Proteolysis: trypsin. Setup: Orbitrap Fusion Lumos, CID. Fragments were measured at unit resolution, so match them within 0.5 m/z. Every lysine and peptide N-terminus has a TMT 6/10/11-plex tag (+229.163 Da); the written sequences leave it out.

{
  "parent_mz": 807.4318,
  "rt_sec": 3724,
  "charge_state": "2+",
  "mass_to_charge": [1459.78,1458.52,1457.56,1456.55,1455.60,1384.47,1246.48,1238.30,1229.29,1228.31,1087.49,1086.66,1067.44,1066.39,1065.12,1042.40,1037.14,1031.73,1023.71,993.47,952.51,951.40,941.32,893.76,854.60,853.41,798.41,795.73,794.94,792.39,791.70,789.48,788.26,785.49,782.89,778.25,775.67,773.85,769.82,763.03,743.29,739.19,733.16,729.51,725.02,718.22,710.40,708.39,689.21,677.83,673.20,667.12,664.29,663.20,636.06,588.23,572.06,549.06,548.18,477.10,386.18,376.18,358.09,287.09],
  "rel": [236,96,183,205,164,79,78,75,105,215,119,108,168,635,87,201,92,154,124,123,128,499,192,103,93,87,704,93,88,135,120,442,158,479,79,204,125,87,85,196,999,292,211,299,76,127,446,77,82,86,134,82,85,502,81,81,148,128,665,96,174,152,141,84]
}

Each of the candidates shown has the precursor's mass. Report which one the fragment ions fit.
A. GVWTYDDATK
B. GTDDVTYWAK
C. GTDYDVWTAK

Candidate A.

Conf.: firm, 99%
Fragment assignments:
287.09 → b1+
358.09 → a2+ or y1-H2O+
376.18 → y1+
386.18 → b2+
477.10 → y2+
548.18 → y3+
549.06 → y3+ isotope
572.06 → b3+
663.20 → y4+
664.29 → y4+ isotope
673.20 → b4+
778.25 → y5+
798.41 → parent-H2O++
941.32 → y6+
951.40 → b6+
952.51 → b6+ isotope
1042.40 → y7+
1066.39 → b7+
1067.44 → b7+ isotope
1238.30 → b9+